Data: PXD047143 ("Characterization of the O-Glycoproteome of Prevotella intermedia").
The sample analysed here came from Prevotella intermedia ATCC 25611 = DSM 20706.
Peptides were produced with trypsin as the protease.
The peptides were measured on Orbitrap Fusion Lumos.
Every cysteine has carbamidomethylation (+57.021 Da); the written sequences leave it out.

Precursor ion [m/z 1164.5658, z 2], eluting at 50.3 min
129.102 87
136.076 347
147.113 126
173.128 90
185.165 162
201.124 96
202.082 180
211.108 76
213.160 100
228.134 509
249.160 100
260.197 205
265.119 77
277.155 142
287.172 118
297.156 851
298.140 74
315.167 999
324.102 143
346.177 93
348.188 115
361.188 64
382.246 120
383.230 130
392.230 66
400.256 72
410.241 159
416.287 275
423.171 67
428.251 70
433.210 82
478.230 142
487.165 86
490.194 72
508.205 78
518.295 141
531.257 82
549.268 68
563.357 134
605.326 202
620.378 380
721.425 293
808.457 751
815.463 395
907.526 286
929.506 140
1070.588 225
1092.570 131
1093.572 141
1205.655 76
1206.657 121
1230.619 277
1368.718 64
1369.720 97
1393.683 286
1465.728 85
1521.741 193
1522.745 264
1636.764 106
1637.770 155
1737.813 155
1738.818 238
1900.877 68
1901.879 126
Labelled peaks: b3+ 315.167; b3-H2O+ 297.156; y8+ 808.457; b2+ 228.134; y6+ 620.378; imm(Y) 136.076; y7+ 721.425; y9+ 907.526; y12+ 1393.683; y11+ 1230.619; y4+ 416.287; y14+ isotope 1522.745; y16+ isotope 1738.818; y10+ 1070.588; y2+ 260.197; y14+ 1521.741; int. NS 202.082; b4-H2O+ 410.241; y16+ 1737.813; y15+ isotope 1637.770; int. YC 324.102; int. LY 277.155; int. NSLY 478.230; y5+ 563.357; y1+ 147.113; y17+ isotope 1901.879; a3+ 287.172; y15+ 1636.764; int. LY-CO 249.160; int. SL 201.124; int. SL-CO 173.128; y1-H2O+ 129.102; int. YCY 487.165; int. YT 265.119; b2-NH3+ 211.108; b3-NH3+ 298.140; a4+ 400.256; b4+ 428.251; y17+ 1900.877; int. CYV 423.171; int. GFGV 361.188
Likeliest peptide: INSLYTDGAYCYVSTGFGVLK, 99%
Modifications: only the fixed ones
Formula: C106H158N24O33S
Error: +1.1 ppm
Explained intensity: 77%
Backbone bonds with an ion: 17 of 20
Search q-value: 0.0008
Observed mass: 2327.117 Da
Order not fixed by the main ion series: I1-N2, G8-A9, G18-V19
Probably co-isolated: IVEGDDGCLYIYNPLSGLNSK, charge 2, m/z 1164.06; its peaks: b2+ 213.160; y3+ 348.188; y5+ 518.295; y6+ 605.326; y8+ 815.463; y9+ 929.506; y10+ 1092.570; y11+ 1205.655; y12+ 1368.718